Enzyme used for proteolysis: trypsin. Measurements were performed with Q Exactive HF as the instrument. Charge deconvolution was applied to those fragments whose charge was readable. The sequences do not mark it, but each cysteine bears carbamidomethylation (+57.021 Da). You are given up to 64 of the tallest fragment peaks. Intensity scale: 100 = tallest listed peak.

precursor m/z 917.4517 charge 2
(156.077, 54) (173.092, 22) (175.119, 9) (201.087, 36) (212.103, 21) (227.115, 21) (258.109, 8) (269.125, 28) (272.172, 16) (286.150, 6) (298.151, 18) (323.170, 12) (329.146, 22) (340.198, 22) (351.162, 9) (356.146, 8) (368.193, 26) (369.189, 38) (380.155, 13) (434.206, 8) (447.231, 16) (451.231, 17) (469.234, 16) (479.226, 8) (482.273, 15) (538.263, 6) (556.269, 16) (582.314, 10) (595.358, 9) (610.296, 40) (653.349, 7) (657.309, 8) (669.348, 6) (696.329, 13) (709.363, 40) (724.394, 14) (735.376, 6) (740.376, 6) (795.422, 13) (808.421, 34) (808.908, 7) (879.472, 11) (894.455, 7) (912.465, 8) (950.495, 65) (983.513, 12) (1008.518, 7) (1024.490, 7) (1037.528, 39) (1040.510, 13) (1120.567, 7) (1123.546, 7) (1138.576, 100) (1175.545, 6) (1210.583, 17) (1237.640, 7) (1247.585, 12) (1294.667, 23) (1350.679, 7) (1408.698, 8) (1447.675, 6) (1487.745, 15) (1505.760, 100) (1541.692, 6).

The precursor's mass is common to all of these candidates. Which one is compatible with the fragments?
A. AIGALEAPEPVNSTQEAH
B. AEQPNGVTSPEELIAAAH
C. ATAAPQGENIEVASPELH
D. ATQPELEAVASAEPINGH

(B)
In terms of matched b and y ions, the counts are 3 for A, 17 for B, 2 for C and 2 for D.

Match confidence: firm, 99%
Assignments:
1505.76	y15
1138.58	y11
950.50	y9
156.08	y1
1037.53	y10
369.19	y4
201.09	b2
269.13	PNG internal
368.19	PNGV internal
1294.67	y13
173.09	a2
329.15	b3
212.10	PN internal
227.12	y2
298.15	y3
469.23	PEEL internal
1487.75	y15-H2O
482.27	y5
724.39	y7
696.33	b7
582.31	PEELI internal
595.36	y6
356.15	PEE internal
1408.70	y14
258.11	EQ internal
653.35	PEELIA internal
808.91	y16-NH3²⁺
1237.64	y12
1120.57	y11-H2O